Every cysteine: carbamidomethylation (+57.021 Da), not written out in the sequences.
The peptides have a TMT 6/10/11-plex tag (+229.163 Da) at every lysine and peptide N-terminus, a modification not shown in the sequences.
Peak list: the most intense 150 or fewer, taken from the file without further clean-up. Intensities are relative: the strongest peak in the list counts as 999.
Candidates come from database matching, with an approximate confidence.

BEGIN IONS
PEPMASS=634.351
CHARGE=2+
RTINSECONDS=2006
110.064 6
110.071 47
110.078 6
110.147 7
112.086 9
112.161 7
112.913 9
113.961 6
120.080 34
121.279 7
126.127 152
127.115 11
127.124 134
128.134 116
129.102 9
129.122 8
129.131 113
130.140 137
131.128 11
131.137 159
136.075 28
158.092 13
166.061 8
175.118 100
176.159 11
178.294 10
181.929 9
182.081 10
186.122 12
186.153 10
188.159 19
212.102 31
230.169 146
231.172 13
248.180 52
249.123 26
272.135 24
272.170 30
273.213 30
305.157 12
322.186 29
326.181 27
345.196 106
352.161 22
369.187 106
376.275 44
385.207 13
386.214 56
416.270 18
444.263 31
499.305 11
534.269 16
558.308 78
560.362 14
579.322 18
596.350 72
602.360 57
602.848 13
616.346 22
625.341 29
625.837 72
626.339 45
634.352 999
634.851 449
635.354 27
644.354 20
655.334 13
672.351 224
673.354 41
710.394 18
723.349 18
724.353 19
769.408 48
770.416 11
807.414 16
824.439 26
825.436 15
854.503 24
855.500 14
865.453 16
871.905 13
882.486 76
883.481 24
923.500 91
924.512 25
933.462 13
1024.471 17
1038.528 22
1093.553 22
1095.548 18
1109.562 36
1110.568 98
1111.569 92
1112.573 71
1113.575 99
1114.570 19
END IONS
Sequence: DVNNPLPNR
Confidence: confident, 99%
Mods: only the fixed ones | Bond coverage: 7 of 8 | Protein: N-acetylgalactosaminyltransferase 7 (Galnt7, Q80VA0) | Species: Mus musculus | Residues whose order the peaks leave open: P7-N8
What each peak is:
112.086 → R-NH3 immonium
126.127 → reporter ion
127.124 → reporter ion
128.134 → reporter ion
129.131 → reporter ion
130.140 → reporter ion
131.137 → reporter ion
158.092 → y1-NH3
175.118 → y1
212.102 → int. NP
230.169 → intact tag
231.172 → intact tag iso1
272.135 → y2-NH3
345.196 → b1
369.187 → y3-NH3
386.214 → y3
416.270 → a2
444.263 → b2
558.308 → b3
579.322 → y5-NH3
596.350 → y5
625.341 → prec-H2O^2
625.837 → prec-NH3^2
626.339 → prec-NH3^2 iso1
634.352 → prec^2
634.851 → prec^2 iso1
635.354 → prec^2 iso2
644.354 → a4
672.351 → b4
673.354 → b4 iso1
710.394 → y6
769.408 → b5
770.416 → b5 iso1
807.414 → y7-NH3
824.439 → y7
825.436 → y7 iso1
865.453 → b6-NH3
882.486 → b6
923.500 → y8

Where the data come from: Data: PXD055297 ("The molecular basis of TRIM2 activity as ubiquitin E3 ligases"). Species in the dataset: Homo sapiens and Mus musculus. Experimental condition: method: TMT isobaric labelling, high pH reversed-phase fractionation, nanoLC-MS/MS DDA; fraction: fraction 7. Cleaved with trypsin. Fragmentation technique: HCD.